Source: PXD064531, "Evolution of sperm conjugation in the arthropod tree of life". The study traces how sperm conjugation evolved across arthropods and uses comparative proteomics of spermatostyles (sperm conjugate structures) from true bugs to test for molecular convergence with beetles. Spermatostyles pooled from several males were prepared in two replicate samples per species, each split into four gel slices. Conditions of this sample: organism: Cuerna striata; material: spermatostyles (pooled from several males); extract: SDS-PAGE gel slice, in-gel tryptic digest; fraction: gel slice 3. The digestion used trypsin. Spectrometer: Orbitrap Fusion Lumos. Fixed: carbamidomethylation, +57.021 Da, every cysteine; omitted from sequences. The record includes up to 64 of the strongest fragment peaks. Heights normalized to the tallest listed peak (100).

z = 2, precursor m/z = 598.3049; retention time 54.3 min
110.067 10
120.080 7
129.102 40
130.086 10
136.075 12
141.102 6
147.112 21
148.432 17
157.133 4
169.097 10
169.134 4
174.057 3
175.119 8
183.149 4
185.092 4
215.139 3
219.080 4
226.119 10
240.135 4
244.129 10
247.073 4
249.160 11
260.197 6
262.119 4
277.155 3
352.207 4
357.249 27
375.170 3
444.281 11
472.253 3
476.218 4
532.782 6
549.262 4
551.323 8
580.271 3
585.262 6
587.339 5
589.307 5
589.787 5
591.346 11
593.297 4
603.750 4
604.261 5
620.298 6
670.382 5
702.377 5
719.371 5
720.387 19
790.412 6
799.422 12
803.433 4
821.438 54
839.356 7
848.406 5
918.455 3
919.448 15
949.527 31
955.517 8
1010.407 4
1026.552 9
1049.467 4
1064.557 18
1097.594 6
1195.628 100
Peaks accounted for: 147.11 (y1); 260.20 (y2); 357.25 (y3); 444.28 (y4); 591.35 (y5); 720.39 (y6); 821.44 (y7); 949.53 (y8); 1064.56 (y9); 532.78 (y9^2); 247.07 (b2); 375.17 (b3); 476.22 (b4); 839.36 (b7); 129.10 (y1-H2O); 130.09 (y1-NH3); 702.38 (y6-H2O); 803.43 (y7-H2O); 219.08 (a2); 589.31 (precursor-H2O^2); 589.79 (precursor-NH3^2); 120.08 (Imm-F)
Best hit: MDKTEFSPLK, very strong, 99%
Calculated monoisotopic mass: 1194.5955 Da
Explained intensity: 46%
Bond coverage: 9 of 9
Measured neutral mass: 1194.595 Da